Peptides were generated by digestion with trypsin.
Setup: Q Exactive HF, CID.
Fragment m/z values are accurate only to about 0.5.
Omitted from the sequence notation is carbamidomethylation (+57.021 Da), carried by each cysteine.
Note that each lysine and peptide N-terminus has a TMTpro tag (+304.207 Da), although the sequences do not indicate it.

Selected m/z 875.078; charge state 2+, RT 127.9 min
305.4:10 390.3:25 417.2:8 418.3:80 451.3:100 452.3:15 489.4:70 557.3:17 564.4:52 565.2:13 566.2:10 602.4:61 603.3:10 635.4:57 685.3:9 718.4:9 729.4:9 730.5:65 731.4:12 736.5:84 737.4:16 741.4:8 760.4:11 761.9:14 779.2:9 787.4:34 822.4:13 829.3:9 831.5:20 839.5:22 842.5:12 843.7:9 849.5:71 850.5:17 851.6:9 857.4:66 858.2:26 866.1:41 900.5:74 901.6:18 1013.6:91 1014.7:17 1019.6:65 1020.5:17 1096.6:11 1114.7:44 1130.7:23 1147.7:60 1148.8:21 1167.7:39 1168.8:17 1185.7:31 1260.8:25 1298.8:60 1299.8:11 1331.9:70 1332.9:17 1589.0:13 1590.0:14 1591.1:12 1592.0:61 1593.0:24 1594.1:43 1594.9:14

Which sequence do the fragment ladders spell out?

Precursor at m/z 875.078 and 2+, hence neutral mass 1748.141 Da.

y series, C-terminal end first, starting from the mass of water plus a proton (19.018):
y1 451.3: +432.3 = K(+304.21)
y2 564.4: +113.1 = L/I
y3 635.4: +71.0 = A
y4 736.5: +101.1 = T
y5 849.5: +113.0 = L/I
y7 1019.6: +170.1 = perhaps A + V, or G + L/I (order unknown)
y8 1147.7: +128.1 = Q
y9 1260.8: +113.1 = L/I
y10 1331.9: +71.1 = A
Going from the last y ion to the whole peptide (MH+): 417.2 = L/I with the terminal +304.21

Reading the b ions from the N-terminus, with a proton (1.007) as the start:
b1 418.3: +417.3 = L/I with the terminal +304.21
b2 489.4: +71.1 = A
b3 602.4: +113.0 = L/I
b4 730.5: +128.1 = Q
b5 787.4: +56.9 = G
b6 900.5: +113.1 = L/I
b7 1013.6: +113.1 = L/I
b8 1114.7: +101.1 = T
b9 1185.7: +71.0 = A
b10 1298.8: +113.1 = L/I
Subtract the last b ion from the whole peptide (MH+, less water): 432.3 = K(+304.21)

The peptide matched here is IAIQGIITAIK; its mass is calculated as 1748.142 Da. The ladders do not distinguish L from I.

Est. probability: 0.99
Explained peaks: 451.3 y1, 1013.6 b7, 736.5 y4, 418.3 b1, 900.5 b6, 849.5 y5, 489.4 b2, 1331.9 y10, 1019.6 y7, 730.5 b4, 602.4 b3, 1147.7 y8, 1298.8 b10, 635.4 y3, 564.4 y2, 1114.7 b8, 866.1 precursor-18(2+), 1167.7 b9-18, 787.4 b5, 1185.7 b9, 390.3 a1, 1260.8 y9, 1130.7 y8-17, 1148.8 y8 13C, 831.5 y5-18, 901.6 b6 13C, 1332.9 y10 13C, 1020.5 y7 13C, 1014.7 b7 13C, 850.5 y5 13C, 1168.8 b9-18 13C, 737.4 y4 13C, 452.3 y1 13C, 731.4 b4 13C, 1299.8 b10 13C, 603.3 b3 13C, 718.4 y4-18